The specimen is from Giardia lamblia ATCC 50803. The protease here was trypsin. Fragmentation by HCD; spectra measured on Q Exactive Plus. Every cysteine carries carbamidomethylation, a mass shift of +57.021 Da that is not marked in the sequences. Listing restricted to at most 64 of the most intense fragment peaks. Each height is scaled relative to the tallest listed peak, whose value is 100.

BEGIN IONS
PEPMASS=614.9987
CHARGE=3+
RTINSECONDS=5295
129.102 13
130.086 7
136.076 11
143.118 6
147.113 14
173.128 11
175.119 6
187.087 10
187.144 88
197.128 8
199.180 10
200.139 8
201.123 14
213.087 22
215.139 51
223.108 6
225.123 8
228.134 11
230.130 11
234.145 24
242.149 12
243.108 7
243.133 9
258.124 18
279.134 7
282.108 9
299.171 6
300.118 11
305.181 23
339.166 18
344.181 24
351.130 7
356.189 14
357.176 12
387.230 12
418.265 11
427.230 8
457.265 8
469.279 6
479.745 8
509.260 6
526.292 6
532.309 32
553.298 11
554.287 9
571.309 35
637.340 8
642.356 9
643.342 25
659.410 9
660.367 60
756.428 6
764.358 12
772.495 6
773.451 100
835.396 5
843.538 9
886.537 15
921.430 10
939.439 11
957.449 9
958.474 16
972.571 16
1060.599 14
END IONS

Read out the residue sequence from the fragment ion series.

Neutral precursor mass: 1841.974 Da, from m/z 614.9987 at charge 3+.

The y series goes from the C-terminus, and its starting value is water plus a proton (19.018):
y1 147.113: +128.095 = K
y2 234.145: +87.032 = S
y3 305.181: +71.036 = A
y4 418.265: +113.084 = L/I
y5 532.309: +114.044 = N
y6 660.367: +128.058 = Q
y7 773.451: +113.084 = L/I
y8 886.537: +113.086 = L/I
y10 1060.599: +174.062 = a mass that would fit S + S
The whole peptide (MH+) lies 782.38 above the last y ion, matching an unresolved gap

b-ion ladder, read starting at the N-terminus, from a single proton (1.007):
b2 215.139: +214.132 = possibly L/I + T
b3 344.181: +129.042 = E
b4 457.265: +113.084 = L/I
b5 571.309: +114.044 = N
b? 957.449: +386.140 = an unresolved gap

The complement of y 1060.599 lies 212.08 from b 571.309: possibly D + P

These singly charged ions give only part of the sequence: <gap 214.132>ELN<gap 212.08><gap 174.062>LLQNLASK. Leu and Ile weigh the same, so both are written L.

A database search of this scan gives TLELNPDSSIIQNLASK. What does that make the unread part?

TL weighs 214.132, for the gap of 214.132.
PD weighs 212.080, for the gap of 212.08.
SS weighs 174.064, for the gap of 174.062.
Total: 1841.973 Da calculated, 1841.974 Da from the precursor.

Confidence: 0.99
Identified fragments:
129.102	y1-H2O+
130.086	y1-NH3+
147.113	y1+
187.144	a2+
197.128	b2-H2O+
200.139	internal LN-CO
201.123	y4-NH3++
213.087	internal PD
215.139	b2+
225.123	internal LE-H2O
228.134	internal LN
234.145	y2+
242.149	internal IQ
243.108	internal QN
243.133	internal LE
282.108	internal PDS-H2O
299.171	internal NLA
300.118	internal PDS
305.181	y3+
339.166	internal ELN-H2O
344.181	b3+
356.189	internal IQN
357.176	internal ELN
387.230	y7++
418.265	y4+
427.230	internal QNLA
457.265	b4+
469.279	internal IIQN
532.309	y5+
553.298	b5-H2O+
554.287	b5-NH3+
571.309	b5+
642.356	y6-H2O+
643.342	y6-NH3+
660.367	y6+
756.428	y7-NH3+
773.451	y7+
886.537	y8+
939.439	b9-H2O+
957.449	b9+
1060.599	y10+